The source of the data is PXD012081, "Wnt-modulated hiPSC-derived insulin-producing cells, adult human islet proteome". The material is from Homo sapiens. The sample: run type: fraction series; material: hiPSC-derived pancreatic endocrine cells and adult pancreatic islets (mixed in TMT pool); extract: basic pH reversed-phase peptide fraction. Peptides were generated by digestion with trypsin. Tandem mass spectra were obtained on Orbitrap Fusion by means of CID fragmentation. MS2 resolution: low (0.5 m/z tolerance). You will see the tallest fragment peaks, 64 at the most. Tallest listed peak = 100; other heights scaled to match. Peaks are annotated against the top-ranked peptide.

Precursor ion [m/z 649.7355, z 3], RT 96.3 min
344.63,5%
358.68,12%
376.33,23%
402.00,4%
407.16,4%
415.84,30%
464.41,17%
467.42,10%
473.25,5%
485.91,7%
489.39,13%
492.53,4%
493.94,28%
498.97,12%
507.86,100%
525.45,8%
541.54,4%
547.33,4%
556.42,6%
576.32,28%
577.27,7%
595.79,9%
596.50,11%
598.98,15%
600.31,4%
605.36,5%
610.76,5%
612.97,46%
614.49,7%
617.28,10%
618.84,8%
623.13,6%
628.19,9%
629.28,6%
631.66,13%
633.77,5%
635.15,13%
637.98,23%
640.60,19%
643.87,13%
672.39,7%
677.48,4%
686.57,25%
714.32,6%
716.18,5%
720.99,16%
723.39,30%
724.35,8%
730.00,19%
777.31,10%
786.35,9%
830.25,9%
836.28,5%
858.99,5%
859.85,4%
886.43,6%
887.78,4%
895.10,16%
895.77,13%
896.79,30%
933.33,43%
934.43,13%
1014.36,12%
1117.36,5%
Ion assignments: {"376.33": "y1 +K[+229.1629]", "489.39": "y2 +I", "576.32": "y3 +S", "723.39": "y4 +F", "933.33": "y6 +PL", "467.42": "y6++", "358.68": "b2++ +[+229.1629]-K[+229.1629]E", "415.84": "b3++ +N", "464.41": "b4++ +P", "1014.36": "b5 +S", "507.86": "b5++", "556.42": "b6++ +P", "612.97": "b7++ +L", "686.57": "b8++ +F", "730.00": "b9++ +S", "786.35": "b10++ +I", "498.97": "b5-H2O++", "720.99": "b9-H2O++", "643.87": "p-H2O+++", "577.27": "y3 13C", "724.35": "y4 13C", "934.43": "y6 13C"}
Interpretation: [+229.1629]-K[+229.1629]ENPSPLFSIK[+229.1629]
Conf.: near certain, 99%
Other contenders: none
Elemental formula: C82[13C]12H154N17[15N]3O23
Error: +1.9 ppm
Backbone bonds with an ion: 9 of 10
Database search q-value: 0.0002
Organism: Homo sapiens
Precursor neutral mass: 1946.185 Da